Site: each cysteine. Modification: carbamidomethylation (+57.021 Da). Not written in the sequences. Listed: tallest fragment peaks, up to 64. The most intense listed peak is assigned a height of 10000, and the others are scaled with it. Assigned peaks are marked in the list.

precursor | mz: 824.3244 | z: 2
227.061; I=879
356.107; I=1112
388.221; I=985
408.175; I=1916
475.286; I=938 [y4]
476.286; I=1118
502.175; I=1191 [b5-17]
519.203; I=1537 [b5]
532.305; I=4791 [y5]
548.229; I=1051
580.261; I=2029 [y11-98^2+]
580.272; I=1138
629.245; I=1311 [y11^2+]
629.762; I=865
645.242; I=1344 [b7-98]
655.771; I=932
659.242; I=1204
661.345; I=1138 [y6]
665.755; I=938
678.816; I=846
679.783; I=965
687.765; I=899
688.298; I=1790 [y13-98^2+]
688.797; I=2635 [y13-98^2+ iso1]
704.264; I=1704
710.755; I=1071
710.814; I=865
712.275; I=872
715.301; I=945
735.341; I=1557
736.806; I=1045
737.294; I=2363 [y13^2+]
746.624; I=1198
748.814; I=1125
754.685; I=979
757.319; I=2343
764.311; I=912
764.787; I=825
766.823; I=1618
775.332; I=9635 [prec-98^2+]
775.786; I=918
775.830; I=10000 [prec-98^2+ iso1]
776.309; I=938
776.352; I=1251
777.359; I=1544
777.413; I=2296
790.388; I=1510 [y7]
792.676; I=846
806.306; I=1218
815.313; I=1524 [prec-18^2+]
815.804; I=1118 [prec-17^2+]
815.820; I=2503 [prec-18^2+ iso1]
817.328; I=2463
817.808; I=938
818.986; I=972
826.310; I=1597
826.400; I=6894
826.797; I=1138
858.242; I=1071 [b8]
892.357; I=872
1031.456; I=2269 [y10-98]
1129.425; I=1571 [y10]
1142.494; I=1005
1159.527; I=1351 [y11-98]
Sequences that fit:
- SSTDQGS[+79.9663]DEEGSLQK, 99%
Elemental formula: C60H99N18O34P | Calculated monoisotopic mass: 1646.6309 Da | Precursor error: +2.0 ppm | Explained intensity: 49% | From protein: General transcription factor 3C polypeptide 1 (GTF3C1, Q12789) | Protein positions: 1062-1076 | Neutral mass: 1646.634 Da | Termini: one end was not made by the enzyme | Residues whose order the peaks leave open: T3-D4, G6-D8, S12-K15

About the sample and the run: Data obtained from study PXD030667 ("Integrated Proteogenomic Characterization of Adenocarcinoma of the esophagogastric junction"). Biological source: Homo sapiens. Proteins were subjected to digestion with trypsin. The instrument in this experiment was autoflex.